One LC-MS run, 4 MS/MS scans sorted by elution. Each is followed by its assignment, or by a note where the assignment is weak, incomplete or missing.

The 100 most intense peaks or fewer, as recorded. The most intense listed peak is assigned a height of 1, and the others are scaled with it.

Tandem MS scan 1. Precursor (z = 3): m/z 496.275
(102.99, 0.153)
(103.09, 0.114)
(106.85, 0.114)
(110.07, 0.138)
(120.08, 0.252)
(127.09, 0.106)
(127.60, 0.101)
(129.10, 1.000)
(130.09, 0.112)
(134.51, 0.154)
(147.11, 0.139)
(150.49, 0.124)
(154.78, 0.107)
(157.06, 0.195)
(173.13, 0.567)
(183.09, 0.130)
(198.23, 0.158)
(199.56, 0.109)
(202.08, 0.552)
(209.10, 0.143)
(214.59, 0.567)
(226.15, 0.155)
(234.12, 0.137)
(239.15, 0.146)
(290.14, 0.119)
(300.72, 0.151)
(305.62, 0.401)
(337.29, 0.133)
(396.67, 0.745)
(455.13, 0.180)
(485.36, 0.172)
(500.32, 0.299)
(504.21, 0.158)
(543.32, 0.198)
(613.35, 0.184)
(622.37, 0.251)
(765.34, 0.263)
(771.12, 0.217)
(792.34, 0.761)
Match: SNNFQKPK(ac)PAKGK isolated at M+1
How sure: 0.35
Could also be: SNNFQK(ac)PKPAKGK isolated at M+1 0.15; other 0.50
The site of the modification is ambiguous.
Identified fragments, assuming the first: 120.08 immonium F, 129.10 y1-H2O, 130.09 y1-NH3, 147.11 y1, 202.08 b2, 500.32 y5

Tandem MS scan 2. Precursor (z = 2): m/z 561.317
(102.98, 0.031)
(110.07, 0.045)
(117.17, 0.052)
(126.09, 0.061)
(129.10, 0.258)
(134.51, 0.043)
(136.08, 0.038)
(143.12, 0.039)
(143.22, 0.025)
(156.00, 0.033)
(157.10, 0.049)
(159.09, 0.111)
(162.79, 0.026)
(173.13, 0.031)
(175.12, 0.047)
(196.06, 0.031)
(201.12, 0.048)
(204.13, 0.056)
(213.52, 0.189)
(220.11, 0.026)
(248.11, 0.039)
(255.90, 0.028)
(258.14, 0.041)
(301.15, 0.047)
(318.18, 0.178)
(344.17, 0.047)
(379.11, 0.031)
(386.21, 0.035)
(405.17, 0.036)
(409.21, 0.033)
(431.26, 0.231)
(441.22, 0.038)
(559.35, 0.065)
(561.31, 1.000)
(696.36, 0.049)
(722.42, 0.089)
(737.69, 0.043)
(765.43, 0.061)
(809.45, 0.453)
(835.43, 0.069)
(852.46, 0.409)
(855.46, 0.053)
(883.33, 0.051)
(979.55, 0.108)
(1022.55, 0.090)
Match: VGISYK(carb)LNGK
How sure: 0.65
Could also be: (carb)-VGISYKLNGK 0.05; other 0.30
The site of the modification is ambiguous.
Identified fragments, assuming the first: 129.10 a2, 136.08 immonium Y, 157.10 b2, 173.13 internal IS-CO, 201.12 internal IS, 204.13 y2, 258.14 internal GIS, 301.15 y3-NH3, 318.18 y3, 431.26 y4, 561.31 p++, 765.43 y6, 835.43 y7-NH3, 852.46 y7, 1022.55 y9

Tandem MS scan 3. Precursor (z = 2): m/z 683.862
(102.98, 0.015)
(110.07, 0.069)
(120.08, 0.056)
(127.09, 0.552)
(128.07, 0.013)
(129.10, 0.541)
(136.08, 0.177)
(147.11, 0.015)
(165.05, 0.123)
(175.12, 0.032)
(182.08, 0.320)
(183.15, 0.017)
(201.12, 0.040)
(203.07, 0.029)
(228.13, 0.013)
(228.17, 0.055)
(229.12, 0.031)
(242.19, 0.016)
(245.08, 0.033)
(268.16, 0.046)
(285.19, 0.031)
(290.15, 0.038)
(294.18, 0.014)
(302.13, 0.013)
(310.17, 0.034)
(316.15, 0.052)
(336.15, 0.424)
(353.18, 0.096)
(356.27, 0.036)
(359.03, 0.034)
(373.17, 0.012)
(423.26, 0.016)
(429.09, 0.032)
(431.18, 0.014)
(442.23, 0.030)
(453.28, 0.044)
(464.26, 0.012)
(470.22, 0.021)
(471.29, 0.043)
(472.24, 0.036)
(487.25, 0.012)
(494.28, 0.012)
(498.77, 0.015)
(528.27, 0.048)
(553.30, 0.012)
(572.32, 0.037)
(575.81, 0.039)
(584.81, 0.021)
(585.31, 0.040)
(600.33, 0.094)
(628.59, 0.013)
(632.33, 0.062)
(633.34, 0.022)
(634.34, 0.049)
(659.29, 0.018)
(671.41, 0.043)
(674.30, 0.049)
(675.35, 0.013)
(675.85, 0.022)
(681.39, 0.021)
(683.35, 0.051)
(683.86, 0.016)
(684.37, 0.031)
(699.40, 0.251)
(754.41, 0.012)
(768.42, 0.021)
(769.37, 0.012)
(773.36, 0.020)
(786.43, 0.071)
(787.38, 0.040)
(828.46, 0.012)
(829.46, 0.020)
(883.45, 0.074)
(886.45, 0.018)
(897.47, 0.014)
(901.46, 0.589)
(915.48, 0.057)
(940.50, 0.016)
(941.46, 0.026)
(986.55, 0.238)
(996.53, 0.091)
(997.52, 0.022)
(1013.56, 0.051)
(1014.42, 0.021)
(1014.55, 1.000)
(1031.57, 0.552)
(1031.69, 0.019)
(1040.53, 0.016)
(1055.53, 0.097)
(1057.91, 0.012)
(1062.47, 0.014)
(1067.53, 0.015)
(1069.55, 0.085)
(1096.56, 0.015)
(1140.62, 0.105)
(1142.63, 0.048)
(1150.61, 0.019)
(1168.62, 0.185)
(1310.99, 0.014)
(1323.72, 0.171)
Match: VKDEVSDLK(ac)YK isolated at M+1
How sure: 0.30
Could also be: other 0.70
Identified fragments: 129.10 y1-H2O, 136.08 immonium Y, 147.11 y1, 228.17 b2, 310.17 y2, 472.24 b4, 553.30 b5-H2O, 773.36 b7, 886.45 b8

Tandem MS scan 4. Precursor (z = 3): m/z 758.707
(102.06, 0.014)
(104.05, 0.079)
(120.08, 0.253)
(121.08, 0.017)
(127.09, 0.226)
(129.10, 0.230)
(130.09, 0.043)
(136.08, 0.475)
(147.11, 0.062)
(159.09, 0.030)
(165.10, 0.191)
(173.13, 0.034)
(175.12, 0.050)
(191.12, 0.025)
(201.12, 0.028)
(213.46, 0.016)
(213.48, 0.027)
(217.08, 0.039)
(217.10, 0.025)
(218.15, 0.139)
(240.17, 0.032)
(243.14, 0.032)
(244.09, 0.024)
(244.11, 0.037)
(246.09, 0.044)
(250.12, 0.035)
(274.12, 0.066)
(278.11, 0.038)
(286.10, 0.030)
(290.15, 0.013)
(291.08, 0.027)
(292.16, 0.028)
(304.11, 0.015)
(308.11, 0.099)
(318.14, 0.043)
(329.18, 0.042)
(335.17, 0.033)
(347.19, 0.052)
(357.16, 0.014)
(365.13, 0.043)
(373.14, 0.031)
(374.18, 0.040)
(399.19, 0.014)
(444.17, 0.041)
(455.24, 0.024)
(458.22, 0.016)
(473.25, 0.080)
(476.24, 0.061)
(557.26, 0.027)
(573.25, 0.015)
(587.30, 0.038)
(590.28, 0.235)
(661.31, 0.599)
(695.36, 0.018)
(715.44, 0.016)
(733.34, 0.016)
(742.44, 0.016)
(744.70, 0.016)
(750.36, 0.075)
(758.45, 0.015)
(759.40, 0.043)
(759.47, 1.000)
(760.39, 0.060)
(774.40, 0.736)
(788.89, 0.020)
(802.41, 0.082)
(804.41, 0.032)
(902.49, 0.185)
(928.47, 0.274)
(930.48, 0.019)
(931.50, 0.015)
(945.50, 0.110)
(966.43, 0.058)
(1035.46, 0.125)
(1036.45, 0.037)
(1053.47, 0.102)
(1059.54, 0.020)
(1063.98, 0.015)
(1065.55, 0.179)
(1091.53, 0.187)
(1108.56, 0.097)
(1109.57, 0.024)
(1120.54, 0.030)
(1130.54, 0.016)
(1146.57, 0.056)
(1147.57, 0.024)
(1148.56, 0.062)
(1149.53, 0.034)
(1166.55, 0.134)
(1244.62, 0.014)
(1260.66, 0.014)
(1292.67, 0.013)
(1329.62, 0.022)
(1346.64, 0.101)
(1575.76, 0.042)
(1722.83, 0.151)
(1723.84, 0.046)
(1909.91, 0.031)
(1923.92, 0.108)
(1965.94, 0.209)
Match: MNKVNYSESLYK(ac)LANEEAK isolated at M+1
How sure: 0.99
Could also be: none close
PTMs: acetylation on K12
Backbone bonds with an ion: 16 of 18
Identified fragments: 102.06 immonium E, 104.05 immonium M, 129.10 y1-H2O, 130.09 y1-NH3, 136.08 immonium Y, 147.11 y1, 201.12 y2-NH3, 217.08 internal SE, 218.15 y2, 243.14 internal NK, 244.09 internal NE, 246.09 b2, 250.12 internal NY-CO, 278.11 internal NY, 286.10 internal SES-H2O, 304.11 internal SES, 329.18 y3-H2O, 347.19 y3, 357.16 b3-NH3, 373.14 internal NEE, 374.18 b3, 444.17 internal ANEE, 455.24 b4-H2O, 458.22 y4-H2O, 473.25 b4, 476.24 y4, 573.25 y5-NH3, 587.30 b5, 590.28 y5, 661.31 y6, 733.34 b6-NH3, 750.36 b6, 774.40 y7, 966.43 b8, 1035.46 b9-H2O, 1053.47 b9, 1149.53 b10-NH3, 1166.55 b10, 1329.62 b11, 1909.91 b16-NH3

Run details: The sample comes from Mus musculus. The study asks how reduced PABPN1 levels cause muscle wasting by comparing proteome and acetylome of mouse muscles expressing shRNA against PABPN1 with control muscles. Acetylated peptides were enriched with anti-acetyl-lysine beads and analysed alongside total proteomes. The sample was digested using trypsin. The instrument used was Q Exactive.